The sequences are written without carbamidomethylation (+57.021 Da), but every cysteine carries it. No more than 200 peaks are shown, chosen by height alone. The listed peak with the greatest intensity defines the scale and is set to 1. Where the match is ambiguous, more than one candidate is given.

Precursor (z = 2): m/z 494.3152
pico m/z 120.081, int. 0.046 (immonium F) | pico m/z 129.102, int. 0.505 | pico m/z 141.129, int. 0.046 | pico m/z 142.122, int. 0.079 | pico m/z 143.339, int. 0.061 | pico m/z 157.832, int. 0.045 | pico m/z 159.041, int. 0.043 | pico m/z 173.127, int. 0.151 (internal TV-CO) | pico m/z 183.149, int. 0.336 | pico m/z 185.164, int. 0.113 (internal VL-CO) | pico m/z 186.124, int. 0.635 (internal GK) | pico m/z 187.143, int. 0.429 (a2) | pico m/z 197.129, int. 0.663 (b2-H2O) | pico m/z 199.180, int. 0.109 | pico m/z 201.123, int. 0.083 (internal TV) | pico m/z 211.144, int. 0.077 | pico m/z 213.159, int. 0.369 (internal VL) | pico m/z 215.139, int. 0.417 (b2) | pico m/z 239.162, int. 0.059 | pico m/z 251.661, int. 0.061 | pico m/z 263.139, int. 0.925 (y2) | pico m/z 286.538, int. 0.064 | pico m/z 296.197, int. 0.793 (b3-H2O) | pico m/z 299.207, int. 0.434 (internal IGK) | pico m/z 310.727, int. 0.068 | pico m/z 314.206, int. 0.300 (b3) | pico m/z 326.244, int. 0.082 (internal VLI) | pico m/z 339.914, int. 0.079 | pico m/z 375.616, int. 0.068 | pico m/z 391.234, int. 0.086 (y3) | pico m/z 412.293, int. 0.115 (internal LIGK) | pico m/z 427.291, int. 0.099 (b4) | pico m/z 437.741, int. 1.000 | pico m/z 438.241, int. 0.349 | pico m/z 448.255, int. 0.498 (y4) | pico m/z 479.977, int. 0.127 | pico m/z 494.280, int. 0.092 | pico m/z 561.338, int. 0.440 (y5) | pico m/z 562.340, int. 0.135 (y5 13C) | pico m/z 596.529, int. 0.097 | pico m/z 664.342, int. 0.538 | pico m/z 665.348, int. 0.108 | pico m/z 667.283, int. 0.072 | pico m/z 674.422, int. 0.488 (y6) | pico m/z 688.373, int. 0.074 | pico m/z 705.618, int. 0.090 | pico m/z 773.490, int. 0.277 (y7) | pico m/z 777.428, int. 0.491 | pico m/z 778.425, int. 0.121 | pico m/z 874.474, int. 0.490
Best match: ITVLIGKPF (confidence 99%)
Modified residues: none
Precursor mass error: -0.6 ppm
Matched intensity: 59%
From protein: Tafazzin (TAFAZZIN, Q16635)
Location: 205-213
Precursor neutral mass: 986.616 Da
Order not shown by the fragments: I1-T2, P8-F9

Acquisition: Species sampled: Homo sapiens. The fragments were produced by HCD.